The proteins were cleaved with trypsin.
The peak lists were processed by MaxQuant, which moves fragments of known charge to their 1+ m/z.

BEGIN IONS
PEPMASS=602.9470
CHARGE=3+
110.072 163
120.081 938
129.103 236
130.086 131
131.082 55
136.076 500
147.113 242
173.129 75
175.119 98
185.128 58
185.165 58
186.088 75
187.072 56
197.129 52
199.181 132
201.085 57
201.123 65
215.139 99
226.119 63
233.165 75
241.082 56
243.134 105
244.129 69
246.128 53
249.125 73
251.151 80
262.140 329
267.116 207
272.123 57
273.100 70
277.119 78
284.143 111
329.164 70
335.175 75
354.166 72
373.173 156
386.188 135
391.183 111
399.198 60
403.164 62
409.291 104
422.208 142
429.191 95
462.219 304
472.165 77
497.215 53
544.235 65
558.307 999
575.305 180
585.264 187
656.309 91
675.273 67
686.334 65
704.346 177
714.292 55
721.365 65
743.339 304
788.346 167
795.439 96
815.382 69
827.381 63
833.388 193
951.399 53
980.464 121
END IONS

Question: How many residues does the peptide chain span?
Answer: The peptide has 15 residues.

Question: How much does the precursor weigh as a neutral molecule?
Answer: Take the m/z, subtract 1.00728, multiply what remains by 3, and you get 1805.819 Da.

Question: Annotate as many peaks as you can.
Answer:
mz,ion
147.113,y1 +K
335.175,y3 +GM
422.208,y4 +S
585.264,y5 +Y
656.309,y6 +A
743.339,y7 +S
429.191,b3 +YQH
788.346,b6 +LMD
951.399,b7 +Y
129.103,y1-H2O
130.086,y1-NH3
497.215,internal-HLMD
110.072,immonium H
136.076,immonium Y

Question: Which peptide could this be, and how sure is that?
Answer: YQHLMDYLSAYSGMK [0.99]

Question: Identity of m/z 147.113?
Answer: The identity of the m/z 147.113 peak is y1: the last residue (K), charge 1+.

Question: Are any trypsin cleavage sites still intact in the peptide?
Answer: No.

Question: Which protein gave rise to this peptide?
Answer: acid phosphatase (SFRICE_004004, A0A2H1V4F9, Spodoptera frugiperda), residues 169 to 183 (shared; other genes: 1).

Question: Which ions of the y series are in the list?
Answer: y1, y3, y4, y5, y6 and y7.